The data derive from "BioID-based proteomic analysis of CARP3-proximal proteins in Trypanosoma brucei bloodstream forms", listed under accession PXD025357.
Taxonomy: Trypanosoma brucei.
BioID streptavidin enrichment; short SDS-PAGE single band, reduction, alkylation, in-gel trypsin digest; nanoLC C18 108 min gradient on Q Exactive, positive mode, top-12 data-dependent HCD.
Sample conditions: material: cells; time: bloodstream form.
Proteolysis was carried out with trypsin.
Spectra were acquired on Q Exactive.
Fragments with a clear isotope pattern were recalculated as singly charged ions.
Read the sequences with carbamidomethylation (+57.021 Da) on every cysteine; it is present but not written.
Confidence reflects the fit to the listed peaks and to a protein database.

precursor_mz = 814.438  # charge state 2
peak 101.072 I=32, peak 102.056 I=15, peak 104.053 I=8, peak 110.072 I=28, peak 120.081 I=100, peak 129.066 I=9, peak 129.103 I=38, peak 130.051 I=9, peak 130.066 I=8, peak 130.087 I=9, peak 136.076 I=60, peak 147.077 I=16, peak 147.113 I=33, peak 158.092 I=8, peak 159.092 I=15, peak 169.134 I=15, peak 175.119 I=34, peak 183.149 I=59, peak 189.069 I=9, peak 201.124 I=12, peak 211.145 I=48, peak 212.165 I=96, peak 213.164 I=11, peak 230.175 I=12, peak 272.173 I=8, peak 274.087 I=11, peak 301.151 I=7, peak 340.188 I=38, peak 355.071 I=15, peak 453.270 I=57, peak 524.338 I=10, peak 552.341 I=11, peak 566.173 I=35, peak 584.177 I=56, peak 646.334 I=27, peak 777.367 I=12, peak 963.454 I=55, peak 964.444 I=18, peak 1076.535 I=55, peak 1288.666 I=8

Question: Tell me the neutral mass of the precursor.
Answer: In daltons, 1626.861, from (m/z − 1.00728) × 2.

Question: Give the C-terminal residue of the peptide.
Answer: Arginine (R)

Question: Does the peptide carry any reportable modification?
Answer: Modifications to report: none.

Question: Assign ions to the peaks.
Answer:
102.056  Imm-E
104.053  Imm-M
158.092  y1-NH3
159.092  Imm-W
175.119  y1
183.149  a2
211.145  b2
340.188  b3
453.270  b4
552.341  b5
646.334  y5
777.367  y6
963.454  y7
1076.535  y8

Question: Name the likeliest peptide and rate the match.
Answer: PIELVLWMPTLCR
How sure: confident, 99%

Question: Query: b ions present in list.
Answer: b2, b3, b4 and b5.

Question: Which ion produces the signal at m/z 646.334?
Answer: Assignment for m/z 646.334: y5, i.e. the last 5 residues (PTLCR), charge 1+.

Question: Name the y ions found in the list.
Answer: y1, y5, y6, y7 and y8.